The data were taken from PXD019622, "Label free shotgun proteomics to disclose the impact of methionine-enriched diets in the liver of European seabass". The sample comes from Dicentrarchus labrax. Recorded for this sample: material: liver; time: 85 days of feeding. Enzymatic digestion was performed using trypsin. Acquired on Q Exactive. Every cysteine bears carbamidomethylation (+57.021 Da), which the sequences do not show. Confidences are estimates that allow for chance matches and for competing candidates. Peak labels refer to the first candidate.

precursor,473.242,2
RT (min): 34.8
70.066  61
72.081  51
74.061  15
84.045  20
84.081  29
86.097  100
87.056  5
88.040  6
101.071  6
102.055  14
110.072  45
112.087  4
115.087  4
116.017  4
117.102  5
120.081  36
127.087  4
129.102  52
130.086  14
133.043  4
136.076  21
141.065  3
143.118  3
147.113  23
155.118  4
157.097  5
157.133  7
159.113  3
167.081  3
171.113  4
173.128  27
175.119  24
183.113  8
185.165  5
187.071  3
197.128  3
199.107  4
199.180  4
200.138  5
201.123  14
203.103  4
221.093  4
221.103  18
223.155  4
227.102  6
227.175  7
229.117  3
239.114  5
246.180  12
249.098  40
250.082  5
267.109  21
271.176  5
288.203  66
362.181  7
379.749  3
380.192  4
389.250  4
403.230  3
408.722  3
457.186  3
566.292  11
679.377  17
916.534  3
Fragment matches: {"Imm-E-H2O": 84.045, "Imm-L/I": 86.097, "Imm-D": 88.040, "a1+": 102.055, "Imm-H": 110.072, "Imm-R-NH3": 112.087, "Imm-Y": 136.076, "y1+": 175.119, "int DL-CO": 201.123, "int DL": 229.117, "a2+": 239.114, "b2-H2O+": 249.098, "b2+": 267.109, "y2-NH3+": 271.176, "y2+": 288.203, "b3-H2O+": 362.181, "b3+": 380.192, "y3+": 403.230, "y6++": 408.722, "y4+": 566.292, "y5+": 679.377}
Match: EHLYDLR (almost certain)
Modifications: none; Monoisotopic mass: 944.4716 Da; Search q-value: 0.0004; Observed mass: 944.469 Da; Order not shown by the fragments: none